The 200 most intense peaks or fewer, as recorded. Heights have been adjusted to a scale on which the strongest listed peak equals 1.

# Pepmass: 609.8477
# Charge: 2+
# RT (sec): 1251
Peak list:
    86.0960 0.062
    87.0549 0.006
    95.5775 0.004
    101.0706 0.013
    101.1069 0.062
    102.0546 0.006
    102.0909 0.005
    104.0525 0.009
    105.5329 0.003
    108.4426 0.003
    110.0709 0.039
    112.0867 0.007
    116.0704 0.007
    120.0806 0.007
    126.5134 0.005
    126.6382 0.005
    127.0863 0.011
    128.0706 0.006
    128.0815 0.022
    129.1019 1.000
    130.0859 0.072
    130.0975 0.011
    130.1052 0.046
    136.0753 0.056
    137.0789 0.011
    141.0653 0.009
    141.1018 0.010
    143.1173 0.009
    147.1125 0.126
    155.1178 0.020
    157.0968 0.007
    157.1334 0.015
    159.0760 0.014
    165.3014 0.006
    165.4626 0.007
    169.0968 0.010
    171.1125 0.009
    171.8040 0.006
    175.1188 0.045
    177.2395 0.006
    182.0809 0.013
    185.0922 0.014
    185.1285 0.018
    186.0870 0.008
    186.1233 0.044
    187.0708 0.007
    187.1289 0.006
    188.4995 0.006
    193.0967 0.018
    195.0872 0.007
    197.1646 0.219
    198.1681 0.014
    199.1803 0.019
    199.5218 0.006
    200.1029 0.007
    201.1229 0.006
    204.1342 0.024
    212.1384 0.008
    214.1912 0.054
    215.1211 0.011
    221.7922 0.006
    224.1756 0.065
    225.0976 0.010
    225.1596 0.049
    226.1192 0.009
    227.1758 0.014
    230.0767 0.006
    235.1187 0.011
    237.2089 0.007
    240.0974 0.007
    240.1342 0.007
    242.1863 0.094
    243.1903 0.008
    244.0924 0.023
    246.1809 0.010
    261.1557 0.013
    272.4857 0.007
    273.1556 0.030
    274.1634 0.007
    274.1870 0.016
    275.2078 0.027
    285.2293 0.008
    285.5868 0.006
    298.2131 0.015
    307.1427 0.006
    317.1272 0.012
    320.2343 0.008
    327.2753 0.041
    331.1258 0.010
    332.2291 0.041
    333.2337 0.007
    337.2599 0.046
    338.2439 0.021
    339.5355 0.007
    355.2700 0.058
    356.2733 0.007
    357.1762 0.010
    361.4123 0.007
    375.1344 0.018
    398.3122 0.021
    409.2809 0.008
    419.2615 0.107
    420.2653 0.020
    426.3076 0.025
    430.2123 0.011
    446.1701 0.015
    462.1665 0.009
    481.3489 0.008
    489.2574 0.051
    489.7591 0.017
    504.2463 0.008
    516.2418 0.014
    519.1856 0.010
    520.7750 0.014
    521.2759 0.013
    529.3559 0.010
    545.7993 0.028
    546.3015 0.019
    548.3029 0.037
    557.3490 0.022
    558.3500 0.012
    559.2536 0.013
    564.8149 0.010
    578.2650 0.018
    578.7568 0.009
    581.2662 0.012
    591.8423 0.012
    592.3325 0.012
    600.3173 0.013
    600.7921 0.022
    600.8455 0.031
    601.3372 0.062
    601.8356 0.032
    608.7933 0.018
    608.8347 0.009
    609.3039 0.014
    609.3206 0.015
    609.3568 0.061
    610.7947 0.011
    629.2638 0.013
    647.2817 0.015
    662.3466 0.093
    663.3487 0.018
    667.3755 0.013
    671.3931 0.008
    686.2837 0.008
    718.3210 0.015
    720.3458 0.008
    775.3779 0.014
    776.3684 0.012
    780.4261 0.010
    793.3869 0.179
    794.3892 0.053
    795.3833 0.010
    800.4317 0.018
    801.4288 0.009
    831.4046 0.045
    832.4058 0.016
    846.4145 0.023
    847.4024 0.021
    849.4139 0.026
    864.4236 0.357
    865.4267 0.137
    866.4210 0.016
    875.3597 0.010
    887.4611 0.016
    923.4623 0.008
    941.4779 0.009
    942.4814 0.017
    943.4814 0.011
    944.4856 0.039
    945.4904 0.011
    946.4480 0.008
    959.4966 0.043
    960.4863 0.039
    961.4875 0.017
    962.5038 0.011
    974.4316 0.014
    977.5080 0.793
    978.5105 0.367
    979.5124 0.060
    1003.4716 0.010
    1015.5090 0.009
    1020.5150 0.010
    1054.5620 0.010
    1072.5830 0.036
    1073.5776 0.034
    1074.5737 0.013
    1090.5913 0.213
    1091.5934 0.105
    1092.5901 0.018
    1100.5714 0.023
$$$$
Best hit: KILAMNESGKK
Confidence: very high
PTMs: none; Mass error: +0.5 ppm; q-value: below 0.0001; Measured neutral mass: 1217.681 Da; Residues whose order the peaks leave open: none
Annotation: 86.10 -> immonium L/I, 87.05 -> immonium N, 101.11 -> a1, 102.05 -> immonium E, 104.05 -> immonium M, 129.10 -> y1-H2O, 130.09 -> y1-NH3, 130.11 -> y1-H2O iso1, 147.11 -> y1, 157.13 -> LA-CO internal, 185.13 -> LA internal, 186.12 -> GK internal, 187.13 -> GK internal iso1, 199.18 -> IL-CO internal, 214.19 -> a2, 224.18 -> b2-H2O, 225.16 -> b2-NH3, 227.18 -> IL internal, 242.19 -> b2, 243.19 -> b2 iso1, 244.09 -> NE internal, 273.16 -> SGK internal, 275.21 -> y2, 298.21 -> ILA internal, 317.13 -> AMN internal, 327.28 -> a3, 331.13 -> NES internal, 332.23 -> y3, 333.23 -> y3 iso1, 337.26 -> b3-H2O, 338.24 -> b3-NH3, 355.27 -> b3, 356.27 -> b3 iso1, 375.13 -> MNE internal, 398.31 -> a4, 409.28 -> b4-NH3, 419.26 -> y4, 420.27 -> y4 iso1, 426.31 -> b4, 430.21 -> LAMN internal, 446.17 -> AMNE internal, 462.17 -> MNES internal, 489.26 -> y9++, 489.76 -> y9++ iso1, 529.36 -> a5, 545.80 -> y10++, 546.30 -> y10++ iso1, 548.30 -> y5, 557.35 -> b5, 558.35 -> b5 iso1, 600.85 -> precursor-H2O++, 601.34 -> precursor-NH3++, 601.84 -> precursor-NH3++ iso1, 662.35 -> y6, 663.35 -> y6 iso1, 671.39 -> b6, 775.38 -> y7-H2O, 793.39 -> y7, 794.39 -> y7 iso1, 800.43 -> b7, 801.43 -> b7 iso1, 846.41 -> y8-H2O, 847.40 -> y8-NH3, 864.42 -> y8, 865.43 -> y8 iso1, 887.46 -> b8, 944.49 -> b9, 945.49 -> b9 iso1, 959.50 -> y9-H2O, 960.49 -> y9-NH3, 961.49 -> y9-NH3 iso1, 977.51 -> y9, 978.51 -> y9 iso1, 979.51 -> y9 iso2, 1054.56 -> b10-H2O, 1072.58 -> b10, 1073.58 -> b10 iso1, 1074.57 -> b10 iso2, 1090.59 -> y10, 1091.59 -> y10 iso1, 1092.59 -> y10 iso2

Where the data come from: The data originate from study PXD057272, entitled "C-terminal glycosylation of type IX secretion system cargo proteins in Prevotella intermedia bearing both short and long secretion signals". The biological source of the sample is Prevotella intermedia ATCC 25611 = DSM 20706. Sample conditions: strain: ATCC 25611; medium: brain-heart infusion and tryptic soy broth with hemin, vitamin K and cysteine; time: 24 h growth. The digesting enzyme was trypsin. Tandem mass spectra were obtained on Orbitrap Fusion Lumos.